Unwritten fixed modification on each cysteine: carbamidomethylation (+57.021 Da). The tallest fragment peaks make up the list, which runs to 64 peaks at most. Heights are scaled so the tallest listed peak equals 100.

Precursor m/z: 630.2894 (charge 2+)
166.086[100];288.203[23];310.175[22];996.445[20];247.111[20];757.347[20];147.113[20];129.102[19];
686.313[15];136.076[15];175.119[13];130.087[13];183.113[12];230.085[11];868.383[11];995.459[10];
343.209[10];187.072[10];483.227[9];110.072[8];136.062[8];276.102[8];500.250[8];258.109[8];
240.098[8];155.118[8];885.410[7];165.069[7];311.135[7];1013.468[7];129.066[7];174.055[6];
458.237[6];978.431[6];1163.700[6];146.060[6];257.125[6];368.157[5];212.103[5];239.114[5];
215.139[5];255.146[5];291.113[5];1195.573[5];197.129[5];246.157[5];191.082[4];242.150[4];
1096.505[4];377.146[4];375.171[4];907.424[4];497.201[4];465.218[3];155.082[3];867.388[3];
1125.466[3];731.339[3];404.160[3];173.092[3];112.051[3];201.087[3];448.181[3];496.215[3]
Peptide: VM(ox)QQAGEW(kyn)YK
Certainty: 90%
Mass error: -0.8 ppm; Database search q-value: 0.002; Neutral mass: 1258.564 Da; Residues whose order the peaks leave open: V1-M2, G6-E7
Peak annotations:
129.10,y1-H2O
130.09,y1-NH3
136.08,immonium Y
147.11,y1
183.11,b2-CH4SO
240.10,internal AGE-H2O
247.11,b2
257.13,internal QAG
258.11,internal AGE
310.18,y2
375.17,b3
377.15,internal GEW(kyn)
404.16,internal M(ox)QQ
448.18,internal AGEW(kyn)
483.23,y3-NH3
500.25,y3
686.31,y5
757.35,y6
868.38,y7-NH3
885.41,y7
995.46,y8-H2O
996.45,y8-NH3
1013.47,y8
1096.51,y9-CH4SO

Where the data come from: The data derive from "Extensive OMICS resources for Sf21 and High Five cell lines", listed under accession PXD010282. Species in the dataset: Spodoptera frugiperda and Trichoplusia ni. Proteolysis: trypsin. Processing: isotope clusters collapsed and converted to charge 1; other peaks left as measured.